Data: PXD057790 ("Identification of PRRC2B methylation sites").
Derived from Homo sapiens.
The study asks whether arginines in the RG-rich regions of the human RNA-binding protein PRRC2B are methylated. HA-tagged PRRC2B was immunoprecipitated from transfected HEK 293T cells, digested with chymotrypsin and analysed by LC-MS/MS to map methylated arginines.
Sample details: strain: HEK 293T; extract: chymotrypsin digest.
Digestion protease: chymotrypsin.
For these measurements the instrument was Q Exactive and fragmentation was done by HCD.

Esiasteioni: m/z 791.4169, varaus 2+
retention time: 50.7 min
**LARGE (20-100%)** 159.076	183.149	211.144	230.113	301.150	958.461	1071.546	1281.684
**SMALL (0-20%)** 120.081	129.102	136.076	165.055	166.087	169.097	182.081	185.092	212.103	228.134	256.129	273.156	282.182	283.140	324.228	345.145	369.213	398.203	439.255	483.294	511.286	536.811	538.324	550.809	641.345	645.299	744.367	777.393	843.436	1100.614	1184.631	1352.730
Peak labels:
mz,ion
182.081,y1 +Y
345.145,y2 +Y
645.299,y5 +RSG
744.367,y6 +V
843.436,y7 +V
958.461,y8 +D
1071.546,y9 +I
1184.631,y10 +I
1281.684,y11 +P
641.345,y11(2+)
1352.730,y12 +A
159.076,b2 +TG
230.113,b3 +A
301.150,b4 +A
398.203,b5 +P
511.286,b6 +I
212.103,b3-18
283.140,b4-18
273.156,a4
483.294,a6
169.097,int. AP
183.149,int. PI-28
211.144,int. PI
282.182,int. API
324.228,int. PII
439.255,int. PIID
538.324,int. PIIDV
136.076,Imm-Y
Peptide candidates:
1. TGAAPIIDVVRSGYY 99%
Mods: none
Formula: C72H112N18O22
Precursor error: -0.4 ppm
Backbone bonds with an ion: 11 of 14
Protein match: Large ribosomal subunit protein uL15 (RPL27A, P46776)
Residues: 95-109
Cleavage: one end was not made by the enzyme
Stretches of unproven order: T1-G2, R11-G13